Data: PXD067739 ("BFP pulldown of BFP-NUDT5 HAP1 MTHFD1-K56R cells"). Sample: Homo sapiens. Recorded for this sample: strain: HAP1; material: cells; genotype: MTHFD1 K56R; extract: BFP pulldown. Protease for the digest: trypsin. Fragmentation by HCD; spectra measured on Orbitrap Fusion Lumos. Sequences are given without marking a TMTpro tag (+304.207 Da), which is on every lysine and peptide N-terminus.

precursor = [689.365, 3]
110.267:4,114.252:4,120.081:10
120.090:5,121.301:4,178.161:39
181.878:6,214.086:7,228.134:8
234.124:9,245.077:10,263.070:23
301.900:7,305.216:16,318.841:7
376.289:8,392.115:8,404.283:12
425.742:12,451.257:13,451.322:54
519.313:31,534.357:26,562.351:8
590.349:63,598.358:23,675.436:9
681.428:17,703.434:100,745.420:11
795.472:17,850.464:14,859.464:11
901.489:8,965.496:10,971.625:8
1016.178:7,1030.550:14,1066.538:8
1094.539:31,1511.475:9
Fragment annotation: 120.081 (imm. F) | 228.134 (internal IN) | 245.077 (internal DE) | 263.070 (internal M[Oxidation]D) | 305.216 (cleaved tag) | 376.289 (a1) | 392.115 (internal M[Oxidation]DE) | 404.283 (b1) | 451.322 (y1) | 519.313 (b2) | 534.357 (y2-CH4SO) | 562.351 (a3) | 590.349 (b3) | 598.358 (y2) | 675.436 (a4) | 681.428 (y3-CH4SO) | 703.434 (b4) | 745.420 (y3) | 795.472 (y4-CH4SO) | 850.464 (b5) | 859.464 (y4) | 965.496 (b6) | 1066.538 (a7) | 1094.539 (b7)
First choice: VDALM[Oxidation]DEINFM[Oxidation]K, very high
Mods: oxidation on M5 and oxidation on M11; Elemental formula: C78[13C]14H150N16[15N]4O28S2; Calculated monoisotopic mass: 2065.0721 Da; Share of listed intensity explained: 77%; Cleavages seen: 11 of 11; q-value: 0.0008; Measured neutral mass: 2065.073 Da; Residues whose order the peaks leave open: none